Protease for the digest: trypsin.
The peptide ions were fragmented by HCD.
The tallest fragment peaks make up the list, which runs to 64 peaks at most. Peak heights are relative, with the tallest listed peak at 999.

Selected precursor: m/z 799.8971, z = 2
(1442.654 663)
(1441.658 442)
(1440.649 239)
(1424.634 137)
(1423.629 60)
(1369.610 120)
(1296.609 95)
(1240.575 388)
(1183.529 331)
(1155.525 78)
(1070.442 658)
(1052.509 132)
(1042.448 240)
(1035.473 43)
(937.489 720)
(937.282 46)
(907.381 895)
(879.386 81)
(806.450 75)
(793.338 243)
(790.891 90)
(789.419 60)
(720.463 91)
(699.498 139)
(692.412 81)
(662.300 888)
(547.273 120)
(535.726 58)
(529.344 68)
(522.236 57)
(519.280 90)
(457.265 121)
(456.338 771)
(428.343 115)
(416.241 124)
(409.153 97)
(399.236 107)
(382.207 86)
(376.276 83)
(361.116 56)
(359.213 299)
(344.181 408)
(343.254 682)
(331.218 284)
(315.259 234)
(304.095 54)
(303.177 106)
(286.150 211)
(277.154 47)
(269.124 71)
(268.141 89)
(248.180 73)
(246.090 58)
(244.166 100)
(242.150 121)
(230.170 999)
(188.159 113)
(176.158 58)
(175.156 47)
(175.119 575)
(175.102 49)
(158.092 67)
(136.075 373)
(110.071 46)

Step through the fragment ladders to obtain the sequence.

With m/z 799.8971 and charge 2+, the precursor has a neutral mass of 1597.780 Da.

Take water plus a proton (19.018) as the start and read the y series from the C-terminus:
y1 175.119: +156.101 = R
y2 303.177: +128.058 = Q
y4 529.344: +226.167 = a gap consistent with L/I + L/I
y5 692.412: +163.068 = Y
y6 806.450: +114.038 = N
y7 937.489: +131.039 = M
y8 1052.509: +115.020 = D
y10 1240.575: +188.066 = a gap (could be G + M, or S + T, in either order)
What is left from the last y ion to MH+: 358.21 = E with the terminal +229.16

From the N-terminus, the b series, with one proton (1.007) as its origin:
b1 359.213: +358.206 = E with the terminal +229.16
b3 547.273: +188.060 = a gap (could be G + M, or S + T, in either order)
b4 662.300: +115.027 = D
b5 793.338: +131.038 = M
b6 907.381: +114.043 = N
b7 1070.442: +163.061 = Y
b8 1183.529: +113.087 = L/I
b9 1296.609: +113.080 = L/I
How far from the last b ion to MH+ minus water? 284.17 = a gap (could be Q + R, in either order)

The steps fix (tmt)-E{188.060}DMNYLLQR, where a mass stands for residues that they leave open. L is written for L/I.

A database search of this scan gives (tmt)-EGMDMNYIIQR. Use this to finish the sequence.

Gap 188.060 -> GM (188.062)
Calculated mass 1597.780 Da; observed 1597.780 Da.

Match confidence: high
Annotated peaks: 175.119 [y1] | 303.177 [y2] | 529.344 [y4] | 692.412 [y5] | 806.450 [y6] | 937.489 [y7] | 1052.509 [y8] | 1240.575 [y10] | 359.213 [b1] | 547.273 [b3] | 662.300 [b4] | 793.338 [b5] | 907.381 [b6] | 1070.442 [b7] | 1183.529 [b8] | 1296.609 [b9] | 158.092 [y1-NH3] | 286.150 [y2-NH3] | 399.236 [y3-NH3] | 789.419 [y6-NH3] | 331.218 [a1] | 519.280 [a3] | 879.386 [a6] | 1042.448 [a7] | 790.891 [precursor-H2O++] | 242.150 [internal IQ] | 246.090 [internal MN] | 277.154 [internal YI] | 304.095 [internal GMD] | 361.116 [internal DMN] | 409.153 [internal MNY] | 522.236 [internal MNYI] | 136.075 [immonium Y] | 230.170 [whole tag]